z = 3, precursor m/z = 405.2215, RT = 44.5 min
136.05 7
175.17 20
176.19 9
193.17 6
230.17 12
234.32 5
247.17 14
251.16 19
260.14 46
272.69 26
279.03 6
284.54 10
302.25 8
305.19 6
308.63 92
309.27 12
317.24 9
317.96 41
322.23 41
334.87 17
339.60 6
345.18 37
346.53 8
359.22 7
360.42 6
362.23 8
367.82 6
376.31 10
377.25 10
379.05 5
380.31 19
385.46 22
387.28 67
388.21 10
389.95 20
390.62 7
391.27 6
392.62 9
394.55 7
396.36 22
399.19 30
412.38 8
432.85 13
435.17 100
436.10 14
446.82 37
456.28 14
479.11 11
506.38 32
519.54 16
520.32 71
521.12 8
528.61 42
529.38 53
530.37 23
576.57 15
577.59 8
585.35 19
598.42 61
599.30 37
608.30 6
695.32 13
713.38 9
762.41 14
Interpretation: (+229.16)-DRDYLFR
Est. probability: 99%
Error: -2.3 ppm
Intensity explained: 40%
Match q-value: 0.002
Order not fixed by the main ion series: Y4-L5
Ion assignments:
ion	m/z
y1	175.17
y2	322.23
y4	598.42
y5	713.38
b1	345.18
b2^2+	251.16
b3^2+	308.63
b5^2+	446.82
b6^2+	520.32
y2-17	305.19
a1	317.24
y6^2+ or y3	435.17
parent-18^3+	399.19
imm(Y)	136.05

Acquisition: Sample source (organism): Homo sapiens. The sample: fraction: 18. Protein cleavage by trypsin. Instrument = Orbitrap Fusion Lumos; fragmentation = CID. Fragment m/z values are accurate only to about 0.5.